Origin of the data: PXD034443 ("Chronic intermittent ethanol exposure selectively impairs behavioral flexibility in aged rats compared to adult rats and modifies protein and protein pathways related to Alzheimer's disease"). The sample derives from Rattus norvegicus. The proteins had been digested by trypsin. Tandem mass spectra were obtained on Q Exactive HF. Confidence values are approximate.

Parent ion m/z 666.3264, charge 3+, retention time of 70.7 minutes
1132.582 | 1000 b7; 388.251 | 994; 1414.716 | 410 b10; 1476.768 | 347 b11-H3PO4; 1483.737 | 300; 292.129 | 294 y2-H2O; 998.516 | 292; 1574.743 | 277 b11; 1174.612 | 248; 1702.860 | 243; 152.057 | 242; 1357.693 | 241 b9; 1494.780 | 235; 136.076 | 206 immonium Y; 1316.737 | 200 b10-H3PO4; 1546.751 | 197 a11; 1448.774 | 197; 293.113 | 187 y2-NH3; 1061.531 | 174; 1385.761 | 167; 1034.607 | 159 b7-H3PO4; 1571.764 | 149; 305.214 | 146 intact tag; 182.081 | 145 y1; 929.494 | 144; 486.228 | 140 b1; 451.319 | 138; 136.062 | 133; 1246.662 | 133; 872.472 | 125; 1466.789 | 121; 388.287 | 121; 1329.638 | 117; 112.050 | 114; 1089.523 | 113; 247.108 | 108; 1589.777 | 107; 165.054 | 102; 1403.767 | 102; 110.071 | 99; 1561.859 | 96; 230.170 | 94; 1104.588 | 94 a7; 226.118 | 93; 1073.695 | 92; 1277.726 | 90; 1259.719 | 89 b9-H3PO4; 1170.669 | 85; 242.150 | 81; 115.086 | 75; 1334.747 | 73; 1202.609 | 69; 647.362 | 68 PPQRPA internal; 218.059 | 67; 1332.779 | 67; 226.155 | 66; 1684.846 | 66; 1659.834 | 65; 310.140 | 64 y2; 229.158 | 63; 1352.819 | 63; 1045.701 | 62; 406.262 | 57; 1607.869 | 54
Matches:
1. [TMTpro]-T[Phospho]PPQRPAPQGC[Carbamidomethyl]LQY	confident
Molecular formula: C78[13C]7H135N22[15N]2O27PS | Calculated mass: 1995.9562 Da | Precursor mass error: +0.6 ppm | Intensity explained: 40% | Backbone bonds with an ion: 7 of 13 | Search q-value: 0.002 | Neutral mass: 1995.957 Da | Peptide ends: one end was not made by the enzyme | Order taken from the database: P2-A7, P8-Q9